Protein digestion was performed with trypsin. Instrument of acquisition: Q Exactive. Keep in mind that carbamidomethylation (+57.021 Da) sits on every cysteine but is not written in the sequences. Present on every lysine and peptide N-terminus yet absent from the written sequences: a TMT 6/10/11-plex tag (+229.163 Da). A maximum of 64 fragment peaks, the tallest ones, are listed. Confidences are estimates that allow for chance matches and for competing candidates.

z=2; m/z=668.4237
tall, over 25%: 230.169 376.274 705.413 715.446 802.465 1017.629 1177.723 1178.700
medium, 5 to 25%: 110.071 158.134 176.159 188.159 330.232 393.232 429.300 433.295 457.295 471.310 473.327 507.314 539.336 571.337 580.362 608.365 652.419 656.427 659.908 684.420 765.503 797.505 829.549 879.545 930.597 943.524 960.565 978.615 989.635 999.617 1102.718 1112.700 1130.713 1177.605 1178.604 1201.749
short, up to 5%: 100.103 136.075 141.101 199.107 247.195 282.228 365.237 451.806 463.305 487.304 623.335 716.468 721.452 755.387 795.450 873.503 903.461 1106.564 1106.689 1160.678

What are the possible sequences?
QVNLLYK
Match probability: 0.99

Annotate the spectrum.
m/z 136.08: immonium Y
m/z 230.17: cleaved tag
m/z 330.23: a1
m/z 376.27: y1
m/z 429.30: a2
m/z 457.30: b2
m/z 539.34: y2
m/z 571.34: b3
m/z 652.42: y3
m/z 656.43: a4
m/z 659.91: precursor-NH3^2+
m/z 684.42: b4
m/z 765.50: y4
m/z 797.51: b5
m/z 879.55: y5
m/z 960.57: b6
m/z 978.62: y6

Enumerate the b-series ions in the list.
b2, b3, b4, b5 and b6.

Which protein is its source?
Metalloendopeptidase (NEMVEDRAFT_v1g63052, A7S1T1), residues 190 to 196.

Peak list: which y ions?
y1, y2, y3, y4, y5 and y6.